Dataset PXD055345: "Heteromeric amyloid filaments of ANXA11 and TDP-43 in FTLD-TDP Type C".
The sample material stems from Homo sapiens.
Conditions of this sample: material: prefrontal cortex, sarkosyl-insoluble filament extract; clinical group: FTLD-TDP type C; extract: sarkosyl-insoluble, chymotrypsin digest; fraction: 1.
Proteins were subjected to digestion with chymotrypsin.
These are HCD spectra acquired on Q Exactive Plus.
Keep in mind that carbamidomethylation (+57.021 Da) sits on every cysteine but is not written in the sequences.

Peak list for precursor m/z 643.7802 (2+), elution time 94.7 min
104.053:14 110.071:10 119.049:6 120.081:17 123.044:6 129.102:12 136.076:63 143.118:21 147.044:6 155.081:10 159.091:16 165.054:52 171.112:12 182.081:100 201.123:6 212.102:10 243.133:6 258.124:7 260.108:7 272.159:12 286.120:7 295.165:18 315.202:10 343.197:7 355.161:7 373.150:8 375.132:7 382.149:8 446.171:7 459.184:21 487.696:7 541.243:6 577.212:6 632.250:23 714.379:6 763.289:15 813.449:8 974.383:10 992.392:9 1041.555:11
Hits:
  WADCVMATGLY, 0.99
Calculated monoisotopic mass: 1285.5471 Da
Error: -1.0 ppm
Bond coverage: 6 of 10
Source protein: Claudin-11 (CLDN11, O75508)
Residues: 53-63
Measured neutral mass: 1285.546 Da
Peaks accounted for:
- M immonium, 104.053
- Y immonium, 136.076
- internal GL-CO, 143.118
- W immonium, 159.091
- internal GL, 171.112
- y1, 182.081
- b2, 258.124
- internal CV, 260.108
- internal TGL, 272.159
- y2, 295.165
- internal ATGL, 343.197
- b3, 373.150
- internal DCV, 375.132
- internal ADCV, 446.171
- b5, 632.250
- b6, 763.289
- b9-H2O, 974.383
- b9, 992.392